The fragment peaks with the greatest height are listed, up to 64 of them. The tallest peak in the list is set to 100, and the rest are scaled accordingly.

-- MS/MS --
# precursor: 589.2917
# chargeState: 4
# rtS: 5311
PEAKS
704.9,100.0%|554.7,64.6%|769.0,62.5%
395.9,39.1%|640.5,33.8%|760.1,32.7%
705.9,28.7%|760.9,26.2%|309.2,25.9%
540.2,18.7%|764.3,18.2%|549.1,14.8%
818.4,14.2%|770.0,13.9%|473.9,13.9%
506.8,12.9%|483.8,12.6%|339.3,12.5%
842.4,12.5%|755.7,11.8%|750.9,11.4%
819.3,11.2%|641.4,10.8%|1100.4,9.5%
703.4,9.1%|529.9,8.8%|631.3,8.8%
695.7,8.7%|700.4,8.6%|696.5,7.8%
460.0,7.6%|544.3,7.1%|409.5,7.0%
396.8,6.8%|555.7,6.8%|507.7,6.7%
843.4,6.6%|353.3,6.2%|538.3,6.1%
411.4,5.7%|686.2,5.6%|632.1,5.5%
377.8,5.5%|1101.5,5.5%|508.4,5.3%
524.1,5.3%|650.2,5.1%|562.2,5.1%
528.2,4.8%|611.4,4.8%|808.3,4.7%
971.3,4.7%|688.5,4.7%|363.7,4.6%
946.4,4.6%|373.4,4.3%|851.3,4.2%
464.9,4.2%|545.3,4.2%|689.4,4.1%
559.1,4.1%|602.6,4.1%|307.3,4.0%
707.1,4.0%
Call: C[Carbamidomethyl]LHM[Oxidation]FLQEEAIDR[Label:13C(6)15N(4)]NYVPGK[Label:13C(6)15N(2)] (prob. 0.99)
Modified residues: carbamidomethylation on C1, oxidation on M4, a heavy SILAC label on R13 and a heavy SILAC label on K19
Calculated mass: 2353.1314 Da
Explained intensity: 40%
Bonds covered: 7 of 18
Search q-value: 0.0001
Protein match: Sorting nexin-12 (SNX12, Q9UMY4)
Taxon: Homo sapiens
Neutral mass: 2353.138 Da
Stretches of unproven order: C1-F5, E9-I11, D12-V16, P17-G18
Fragment assignments:
m/z 309.2: y3
m/z 353.3: b5²⁺
m/z 473.9: b7²⁺
m/z 483.8: y8²⁺
m/z 538.3: b8²⁺
m/z 540.2: b4-H2O or y9²⁺
m/z 640.5: y11²⁺
m/z 704.9: y12²⁺
m/z 760.1: y13-H2O²⁺
m/z 769.0: y13²⁺
m/z 818.4: b6
m/z 946.4: b7
m/z 1100.4: b18²⁺

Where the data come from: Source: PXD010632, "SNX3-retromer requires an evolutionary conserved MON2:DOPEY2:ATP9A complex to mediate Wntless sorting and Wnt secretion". Species: Homo sapiens. Proteolytic enzyme: trypsin. How were the spectra acquired? On LTQ Orbitrap Velos, using CID. The fragment scans are low resolution (about ±0.5 m/z).